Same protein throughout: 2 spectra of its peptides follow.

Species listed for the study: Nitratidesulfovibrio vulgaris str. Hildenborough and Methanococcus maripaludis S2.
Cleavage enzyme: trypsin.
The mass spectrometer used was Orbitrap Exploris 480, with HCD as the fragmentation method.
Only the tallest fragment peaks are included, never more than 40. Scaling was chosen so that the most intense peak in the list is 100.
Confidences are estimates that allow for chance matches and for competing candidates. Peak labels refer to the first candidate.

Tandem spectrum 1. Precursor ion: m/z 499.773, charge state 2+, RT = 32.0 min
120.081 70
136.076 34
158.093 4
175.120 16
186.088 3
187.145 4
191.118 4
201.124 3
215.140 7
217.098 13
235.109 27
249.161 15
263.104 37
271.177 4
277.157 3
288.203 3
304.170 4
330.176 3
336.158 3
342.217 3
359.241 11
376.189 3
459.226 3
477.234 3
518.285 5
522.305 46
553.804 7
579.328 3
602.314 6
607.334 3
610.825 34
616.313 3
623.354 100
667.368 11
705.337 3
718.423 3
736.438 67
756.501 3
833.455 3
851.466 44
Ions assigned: 175.120 [y1 +R] | 288.203 [y2 +L] | 359.241 [y3 +A] | 522.305 [y4 +Y] | 623.354 [y5 +T] | 736.438 [y6 +I] | 851.466 [y7 +D] | 263.104 [b2 +FD] | 376.189 [b3 +I] | 477.234 [b4 +T] | 158.093 [y1-17] | 271.177 [y2-17] | 342.217 [y3-17] | 718.423 [y6-18] | 833.455 [y7-18] | 459.226 [b4-18] | 235.109 [a2] | 187.145 [internal IT-28] | 215.140 [internal IT] | 336.158 [internal TYA] | 120.081 [F immonium] | 136.076 [Y immonium]
Candidate: FDITYALR
How sure: near certain, 99%

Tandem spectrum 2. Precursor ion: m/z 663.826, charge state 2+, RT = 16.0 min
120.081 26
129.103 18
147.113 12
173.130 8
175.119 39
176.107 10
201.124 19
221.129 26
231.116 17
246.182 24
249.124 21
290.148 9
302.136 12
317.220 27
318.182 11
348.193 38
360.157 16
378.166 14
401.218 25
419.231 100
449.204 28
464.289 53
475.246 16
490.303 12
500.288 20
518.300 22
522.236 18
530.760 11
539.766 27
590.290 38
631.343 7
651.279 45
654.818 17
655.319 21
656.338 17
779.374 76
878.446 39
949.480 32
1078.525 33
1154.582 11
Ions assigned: 175.119 [y1 +R] | 290.148 [y2 +D] | 522.236 [y4 +MT] | 651.279 [y5 +E] | 779.374 [y6 +K] | 878.446 [y7 +V] | 949.480 [y8 +A] | 475.246 [y8^2] | 1078.525 [y9 +E] | 539.766 [y9^2] | 590.290 [y10^2 +T] | 249.124 [b2 +FT] | 378.166 [b3 +E] | 449.204 [b4 +A] | 530.760 [y9-18^2] | 231.116 [b2-18] | 360.157 [b3-18] | 221.129 [a2] | 654.818 [precursor-18^2] | 302.136 [internal TEA] | 120.081 [F immonium] | 655.319 [precursor-18^2+i]
Candidate: FTEAVKEMTDR
How sure: near certain, 99%

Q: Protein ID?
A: F420-non-reducing hydrogenase vhu iron-sulfur subunit D (vhuD, Q6LWL3, Methanococcus maripaludis).

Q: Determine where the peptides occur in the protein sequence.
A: FDITYALR (44-51), FTEAVKEMTDR (113-123).

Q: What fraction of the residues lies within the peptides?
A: 19 of 134 residues (14%).